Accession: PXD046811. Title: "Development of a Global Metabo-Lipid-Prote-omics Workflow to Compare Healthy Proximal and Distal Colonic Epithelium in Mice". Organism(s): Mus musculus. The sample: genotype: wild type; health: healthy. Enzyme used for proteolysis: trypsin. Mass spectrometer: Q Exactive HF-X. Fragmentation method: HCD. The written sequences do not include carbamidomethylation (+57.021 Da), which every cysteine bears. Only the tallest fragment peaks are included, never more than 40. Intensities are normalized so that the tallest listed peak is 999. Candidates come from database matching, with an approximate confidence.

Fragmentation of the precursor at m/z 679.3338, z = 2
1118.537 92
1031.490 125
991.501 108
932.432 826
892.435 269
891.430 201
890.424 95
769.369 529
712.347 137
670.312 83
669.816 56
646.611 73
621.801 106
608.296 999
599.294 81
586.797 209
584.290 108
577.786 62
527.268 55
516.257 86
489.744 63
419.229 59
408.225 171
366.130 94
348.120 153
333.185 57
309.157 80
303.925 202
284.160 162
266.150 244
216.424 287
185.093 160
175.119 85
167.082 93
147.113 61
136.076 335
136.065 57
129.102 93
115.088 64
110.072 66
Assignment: AAPSVYGGAGGHGTR [99%]
Mods: none
Molecular formula: C57H88N20O19
Calculated monoisotopic mass: 1356.6535 Da
Explained intensity: 66%
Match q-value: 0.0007
Organism: Mus musculus
Measured neutral mass: 1356.653 Da
Cleavage: one end was not made by the enzyme
Order not shown by the fragments: G8-A9, G11-H12, G13-T14
Ion assignments:
1118.537 92 (y12)
1031.490 125 (y11)
991.501 108 (unassigned)
932.432 826 (y10)
892.435 269 (unassigned)
891.430 201 (unassigned)
890.424 95 (unassigned)
769.369 529 (y9)
712.347 137 (y8)
670.312 83 (unassigned)
669.816 56 (unassigned)
646.611 73 (unassigned)
621.801 106 (unassigned)
608.296 999 (y13(2+))
599.294 81 (y13-H2O(2+))
586.797 209 (unassigned)
584.290 108 (y6)
577.786 62 (unassigned)
527.268 55 (y5)
516.257 86 (y11(2+))
489.744 63 (unassigned)
419.229 59 (unassigned)
408.225 171 (b5-H2O)
366.130 94 (unassigned)
348.120 153 (unassigned)
333.185 57 (y3)
309.157 80 (b4-H2O)
303.925 202 (unassigned)
284.160 162 (PSV internal)
266.150 244 (PSV-H2O internal)
216.424 287 (unassigned)
185.093 160 (PS internal)
175.119 85 (y1)
167.082 93 (PS-H2O internal)
147.113 61 (unassigned)
136.076 335 (imm. Y)
136.065 57 (unassigned)
129.102 93 (unassigned)
115.088 64 (a2)
110.072 66 (imm. H)